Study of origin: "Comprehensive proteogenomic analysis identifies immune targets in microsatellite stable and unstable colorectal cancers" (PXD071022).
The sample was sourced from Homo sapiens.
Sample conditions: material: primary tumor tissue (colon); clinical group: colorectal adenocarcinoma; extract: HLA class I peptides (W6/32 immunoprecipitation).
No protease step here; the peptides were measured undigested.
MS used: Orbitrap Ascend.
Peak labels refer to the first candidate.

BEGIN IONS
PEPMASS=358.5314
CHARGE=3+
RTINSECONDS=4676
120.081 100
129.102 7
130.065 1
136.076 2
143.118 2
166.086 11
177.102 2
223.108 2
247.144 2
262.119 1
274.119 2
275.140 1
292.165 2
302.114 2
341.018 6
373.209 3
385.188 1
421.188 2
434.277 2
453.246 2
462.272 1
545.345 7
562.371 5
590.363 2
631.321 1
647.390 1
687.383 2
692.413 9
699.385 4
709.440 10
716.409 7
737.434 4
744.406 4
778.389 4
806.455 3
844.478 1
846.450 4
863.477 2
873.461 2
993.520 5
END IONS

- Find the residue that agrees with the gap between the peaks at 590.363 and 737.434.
  The gap comes to 147.071. The residue that fits is phenylalanine (F), residue mass 147.068.

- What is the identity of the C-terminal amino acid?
  Phenylalanine (F).

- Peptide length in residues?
  Length: 9 residues.

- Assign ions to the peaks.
  166.09 is y1, 223.11 is y2, 292.17 is b2, 590.36 is b5, 737.43 is b6, 275.14 is b2-NH3, 562.37 is a5, 709.44 is a6, 262.12 is FN internal, 462.27 is YKGI internal, 120.08 is immonium F, 136.08 is immonium Y

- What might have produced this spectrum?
  KYKGIFNGF
Match confidence: very high
Alternatives: none in contention

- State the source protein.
  Solute carrier family 25 member 3 (SLC25A3, Q00325), residues 99 to 107.

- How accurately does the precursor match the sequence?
  Calculated m/z: 358.5308; error: +1.7 ppm.

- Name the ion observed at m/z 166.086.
  What appears at m/z 166.086 is y1, namely the last residue (F), charge 1+.

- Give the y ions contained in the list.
  y1 and y2.